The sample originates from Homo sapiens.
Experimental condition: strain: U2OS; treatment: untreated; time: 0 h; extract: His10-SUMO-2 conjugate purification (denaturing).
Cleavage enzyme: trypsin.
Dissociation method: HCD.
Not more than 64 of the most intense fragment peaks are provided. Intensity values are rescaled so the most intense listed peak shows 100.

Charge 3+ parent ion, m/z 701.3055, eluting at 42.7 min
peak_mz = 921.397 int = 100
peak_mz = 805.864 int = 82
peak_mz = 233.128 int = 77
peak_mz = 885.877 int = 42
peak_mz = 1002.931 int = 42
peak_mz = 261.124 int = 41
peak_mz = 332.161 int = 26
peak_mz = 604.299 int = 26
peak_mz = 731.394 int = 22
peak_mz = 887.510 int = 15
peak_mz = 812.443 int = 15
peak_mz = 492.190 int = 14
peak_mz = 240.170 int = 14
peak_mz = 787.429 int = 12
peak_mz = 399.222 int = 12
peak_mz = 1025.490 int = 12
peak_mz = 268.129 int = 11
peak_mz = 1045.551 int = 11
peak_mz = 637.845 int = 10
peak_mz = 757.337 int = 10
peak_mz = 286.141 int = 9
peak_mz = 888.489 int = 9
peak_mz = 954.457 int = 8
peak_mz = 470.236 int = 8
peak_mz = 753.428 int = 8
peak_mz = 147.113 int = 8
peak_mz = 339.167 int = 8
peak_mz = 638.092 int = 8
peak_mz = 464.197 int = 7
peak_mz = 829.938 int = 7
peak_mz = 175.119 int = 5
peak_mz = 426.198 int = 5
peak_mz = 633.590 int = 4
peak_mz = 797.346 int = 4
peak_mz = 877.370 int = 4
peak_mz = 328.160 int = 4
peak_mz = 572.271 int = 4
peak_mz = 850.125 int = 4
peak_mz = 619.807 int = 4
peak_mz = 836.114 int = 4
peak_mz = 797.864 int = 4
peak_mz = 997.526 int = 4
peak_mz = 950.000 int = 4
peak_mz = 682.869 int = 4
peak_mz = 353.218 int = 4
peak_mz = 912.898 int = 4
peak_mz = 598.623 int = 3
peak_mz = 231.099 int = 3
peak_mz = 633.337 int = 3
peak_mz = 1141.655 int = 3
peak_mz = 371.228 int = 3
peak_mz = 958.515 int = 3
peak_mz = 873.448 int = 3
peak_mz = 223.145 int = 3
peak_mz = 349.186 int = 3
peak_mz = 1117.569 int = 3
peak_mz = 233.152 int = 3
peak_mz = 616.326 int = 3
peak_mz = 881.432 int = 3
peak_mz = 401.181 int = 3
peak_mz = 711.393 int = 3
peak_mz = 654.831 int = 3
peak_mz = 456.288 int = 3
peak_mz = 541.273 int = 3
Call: PYAC(cam)PDC(cam)GRAFGGSSC(cam)LAR
Match confidence: 0.99
Elemental formula: C86H132N28O28S3
Species: Homo sapiens
Precursor neutral mass: 2100.895 Da
Stretches of unproven order: D6-C7, G8-R9, A10-A18
Assigned peaks: 175.119: y1; 233.128: a2; 261.124: b2; 332.161: b3; 464.197: a4; 492.190: b4; 619.807: y12++; 757.337: y14++; 797.346: y15-NH3++; 805.864: y15++; 877.370: y16-NH3++; 885.877: y16++; 921.397: y17++; 1002.931: y18++; 1025.490: y10